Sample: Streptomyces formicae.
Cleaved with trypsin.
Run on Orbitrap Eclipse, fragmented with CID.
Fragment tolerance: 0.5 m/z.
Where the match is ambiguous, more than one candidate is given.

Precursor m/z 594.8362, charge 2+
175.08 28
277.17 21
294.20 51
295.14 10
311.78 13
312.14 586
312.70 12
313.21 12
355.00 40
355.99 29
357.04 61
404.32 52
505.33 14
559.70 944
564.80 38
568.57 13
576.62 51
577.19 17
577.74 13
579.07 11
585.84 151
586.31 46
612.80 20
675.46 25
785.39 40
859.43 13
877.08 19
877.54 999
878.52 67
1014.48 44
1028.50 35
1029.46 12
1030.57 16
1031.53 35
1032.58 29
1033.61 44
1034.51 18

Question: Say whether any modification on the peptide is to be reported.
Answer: Yes, report a TMTpro tag on the N-terminus.

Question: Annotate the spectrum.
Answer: 877.54 = b6, 312.14 = y2, 585.84 = precursor-H2O²⁺, 878.52 = b6 13C, 404.32 = b1, 294.20 = y2-H2O, 1014.48 = b7, 785.39 = y7, 175.08 = y1, 675.46 = b4, 505.33 = b2

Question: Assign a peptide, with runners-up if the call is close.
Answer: {"(tmtpro)-VTAVSDHR": 0.99}

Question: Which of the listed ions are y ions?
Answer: y1, y2 and y7.

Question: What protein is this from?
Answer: Oligopeptide ABC transporter, periplasmic oligopeptide-binding protein OppA (KY5_5630, A0A291QGG7), residues 308 to 315.

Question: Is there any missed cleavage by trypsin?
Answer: Missed sites: 0.

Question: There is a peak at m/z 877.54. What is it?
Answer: Identity of m/z 877.54: b6 - the first 6 residues (VTAVSD), charge 1+.